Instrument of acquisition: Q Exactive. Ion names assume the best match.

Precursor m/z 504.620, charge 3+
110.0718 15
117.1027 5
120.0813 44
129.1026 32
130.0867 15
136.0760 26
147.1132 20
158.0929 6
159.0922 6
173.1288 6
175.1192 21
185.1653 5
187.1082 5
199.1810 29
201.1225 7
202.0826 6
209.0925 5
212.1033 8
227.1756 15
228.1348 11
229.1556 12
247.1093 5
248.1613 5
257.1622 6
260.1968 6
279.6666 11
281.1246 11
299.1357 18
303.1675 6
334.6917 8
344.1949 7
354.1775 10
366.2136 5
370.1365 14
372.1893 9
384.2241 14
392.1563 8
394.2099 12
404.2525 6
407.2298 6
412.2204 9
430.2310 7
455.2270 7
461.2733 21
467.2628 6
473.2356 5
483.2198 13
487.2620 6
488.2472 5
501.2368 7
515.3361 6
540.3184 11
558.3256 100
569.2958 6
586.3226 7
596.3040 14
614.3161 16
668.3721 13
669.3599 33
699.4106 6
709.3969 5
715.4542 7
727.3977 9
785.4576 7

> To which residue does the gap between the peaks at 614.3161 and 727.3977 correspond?
Spacing 113.0816 -> leucine or isoleucine (L/I), residue mass 113.0841.

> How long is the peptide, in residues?
The peptide has 16 residues.

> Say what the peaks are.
{"y1": 147.1132, "y2": 260.1968, "y4": 404.2525, "y5": 461.2733, "y6": 558.3256, "y6^2": 279.6666, "y8": 785.4576, "b2": 227.1756, "b7": 614.3161, "b8": 727.3977, "y1-H2O": 129.1026, "y1-NH3": 130.0867, "y6-H2O": 540.3184, "y7-H2O": 668.3721, "y7-NH3": 669.3599, "y7-H2O^2": 334.6917, "y8-H2O^2": 384.2241, "b7-H2O": 596.3040, "b8-H2O": 709.3969, "a2": 199.1810, "a7": 586.3226, "a8": 699.4106, "int SL-CO": 173.1288, "int SL": 201.1225, "int SGG": 202.0826, "int PGG": 212.1033, "int VQ": 228.1348, "int PGGS": 299.1357, "int PGGSL": 412.2204}

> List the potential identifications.
- LLQ[Deamidated]SGGGLVQPGGSLK (prob. 99%)